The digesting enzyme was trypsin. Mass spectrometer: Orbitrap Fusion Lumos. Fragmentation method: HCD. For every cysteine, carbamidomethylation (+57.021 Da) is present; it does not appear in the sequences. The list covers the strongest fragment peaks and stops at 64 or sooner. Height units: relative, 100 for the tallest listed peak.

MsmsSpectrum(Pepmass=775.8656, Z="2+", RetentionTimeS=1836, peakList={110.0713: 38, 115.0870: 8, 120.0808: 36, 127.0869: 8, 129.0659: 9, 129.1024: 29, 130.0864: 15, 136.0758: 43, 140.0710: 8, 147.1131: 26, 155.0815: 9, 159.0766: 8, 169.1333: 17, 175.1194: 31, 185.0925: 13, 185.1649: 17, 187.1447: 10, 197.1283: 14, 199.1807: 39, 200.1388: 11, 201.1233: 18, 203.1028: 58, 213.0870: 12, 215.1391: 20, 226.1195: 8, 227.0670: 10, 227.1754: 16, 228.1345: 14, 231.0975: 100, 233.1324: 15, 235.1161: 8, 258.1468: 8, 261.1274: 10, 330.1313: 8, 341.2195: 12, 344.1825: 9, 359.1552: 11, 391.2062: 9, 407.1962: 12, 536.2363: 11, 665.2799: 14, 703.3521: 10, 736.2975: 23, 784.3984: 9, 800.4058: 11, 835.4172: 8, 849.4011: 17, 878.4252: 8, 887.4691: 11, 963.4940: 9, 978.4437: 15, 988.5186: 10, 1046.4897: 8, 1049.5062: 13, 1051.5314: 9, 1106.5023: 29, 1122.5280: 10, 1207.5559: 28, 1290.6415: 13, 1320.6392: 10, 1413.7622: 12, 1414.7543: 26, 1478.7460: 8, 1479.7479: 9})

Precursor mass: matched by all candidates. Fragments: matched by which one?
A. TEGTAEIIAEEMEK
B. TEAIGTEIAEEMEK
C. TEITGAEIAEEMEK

Final answer: C, TEITGAEIAEEMEK.

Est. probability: 99%
Fragment assignments:
231.0975	b2+
203.1028	a2+
129.1024	y1-H2O+
1106.5023	y10+
1207.5559	y11+
147.1131	y1+
849.4011	y7+
130.0864	y1-NH3+
978.4437	y8+
665.2799	y5+
213.0870	b2-H2O+
407.1962	y3+
536.2363	y4+
359.1552	int TGAE
1320.6392	y12+
344.1825	b3+
330.1313	int AEE
258.1468	y2-H2O+